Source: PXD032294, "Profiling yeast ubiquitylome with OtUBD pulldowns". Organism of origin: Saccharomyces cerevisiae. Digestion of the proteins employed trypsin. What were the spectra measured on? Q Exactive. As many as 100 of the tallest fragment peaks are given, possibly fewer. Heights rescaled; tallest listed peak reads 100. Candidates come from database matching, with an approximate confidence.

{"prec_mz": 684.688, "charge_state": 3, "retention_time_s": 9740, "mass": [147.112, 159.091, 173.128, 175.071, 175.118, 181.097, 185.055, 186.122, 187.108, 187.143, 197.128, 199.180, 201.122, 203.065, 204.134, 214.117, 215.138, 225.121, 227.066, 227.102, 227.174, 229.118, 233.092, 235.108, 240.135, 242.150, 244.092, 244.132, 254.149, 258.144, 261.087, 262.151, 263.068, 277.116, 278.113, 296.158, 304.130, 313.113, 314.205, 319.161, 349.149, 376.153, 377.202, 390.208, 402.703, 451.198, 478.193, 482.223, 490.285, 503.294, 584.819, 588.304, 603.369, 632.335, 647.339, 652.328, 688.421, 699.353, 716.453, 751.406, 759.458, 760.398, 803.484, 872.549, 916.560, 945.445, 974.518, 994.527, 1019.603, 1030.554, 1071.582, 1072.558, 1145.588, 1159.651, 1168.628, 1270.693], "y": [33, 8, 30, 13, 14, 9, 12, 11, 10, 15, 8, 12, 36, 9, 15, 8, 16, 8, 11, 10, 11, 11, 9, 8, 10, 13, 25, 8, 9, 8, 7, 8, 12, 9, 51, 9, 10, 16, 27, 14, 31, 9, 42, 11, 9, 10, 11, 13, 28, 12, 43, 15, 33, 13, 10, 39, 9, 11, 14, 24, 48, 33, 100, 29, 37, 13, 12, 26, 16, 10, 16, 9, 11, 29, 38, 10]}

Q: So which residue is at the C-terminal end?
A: Lysine (K)

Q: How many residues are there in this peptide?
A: A total of 18 residues.

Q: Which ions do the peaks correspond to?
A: y1 +K 147.11, y3 +TE 377.20, y4 +L 490.29, y5 +L 603.37, y6 +L 716.45, y7 +S 803.48, y8 +L 916.56, y10 +DQ 1159.65, b2 +DS 203.07, b4 +QF 478.19, y2-H2O 258.14, y11-NH3 1270.69, b2-H2O 185.06, b3-H2O 313.11, a2 175.07, int. LSL 314.21

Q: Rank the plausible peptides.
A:
1. DSQFSSLQDQLSLLLTEK, probability 99%

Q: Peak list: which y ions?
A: y1, y3, y4, y5, y6, y7, y8 and y10.

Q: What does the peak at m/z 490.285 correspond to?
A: m/z 490.285: y4, the last 4 residues (LTEK), charge 1+.